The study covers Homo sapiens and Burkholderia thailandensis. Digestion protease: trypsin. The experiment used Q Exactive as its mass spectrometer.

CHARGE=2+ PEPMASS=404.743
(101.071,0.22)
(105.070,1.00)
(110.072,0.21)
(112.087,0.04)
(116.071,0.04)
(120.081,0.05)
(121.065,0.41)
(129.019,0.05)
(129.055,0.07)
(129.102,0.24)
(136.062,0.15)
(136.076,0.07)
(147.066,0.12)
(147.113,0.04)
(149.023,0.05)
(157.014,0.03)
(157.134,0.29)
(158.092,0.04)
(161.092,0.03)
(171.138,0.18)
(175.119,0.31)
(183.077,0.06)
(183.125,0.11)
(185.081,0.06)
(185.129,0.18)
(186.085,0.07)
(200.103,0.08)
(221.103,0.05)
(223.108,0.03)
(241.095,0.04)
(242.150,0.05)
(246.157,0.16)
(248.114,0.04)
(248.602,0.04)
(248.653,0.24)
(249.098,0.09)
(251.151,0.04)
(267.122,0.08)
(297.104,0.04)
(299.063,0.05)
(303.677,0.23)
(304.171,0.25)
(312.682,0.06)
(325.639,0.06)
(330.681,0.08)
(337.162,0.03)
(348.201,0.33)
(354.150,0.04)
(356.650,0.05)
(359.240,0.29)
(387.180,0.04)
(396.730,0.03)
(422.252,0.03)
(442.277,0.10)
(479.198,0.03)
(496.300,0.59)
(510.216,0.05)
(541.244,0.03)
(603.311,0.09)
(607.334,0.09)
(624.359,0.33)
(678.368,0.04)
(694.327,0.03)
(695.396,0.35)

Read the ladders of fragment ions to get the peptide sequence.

Precursor m/z 404.743 at 2+ works out to 807.471 Da neutral mass.

y ions read from the C-terminal end; the starting point is water plus a proton (19.018):
y1 175.119: +156.101 = R
y2 246.157: +71.038 = A
y3 359.240: +113.083 = L/I
y4 496.300: +137.060 = H
y5 624.359: +128.059 = Q
y6 695.396: +71.037 = A
Last y ion to whole peptide (MH+): 113.08 = L/I

matched_peptide = IAQHLAR; calculated_mass = 807.472 Da. The steps do not tell L from I, so the letters chosen there are not shown by the ladders.

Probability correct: 98%
Identified fragments: Imm-Q (101.071), Imm-H (110.072), Imm-R-NH3 (112.087), a2 (157.134), y1-NH3 (158.092), y1 (175.119), b2 (185.129), int AQ (200.103), y2 (246.157), y4²⁺ (248.653), int HL (251.151), y5-NH3²⁺ (304.171), y5²⁺ (312.682), int AQH (337.162), y6²⁺ (348.201), y3 (359.240), y4 (496.300), y5-NH3 (607.334), y5 (624.359), y6-NH3 (678.368), y6 (695.396)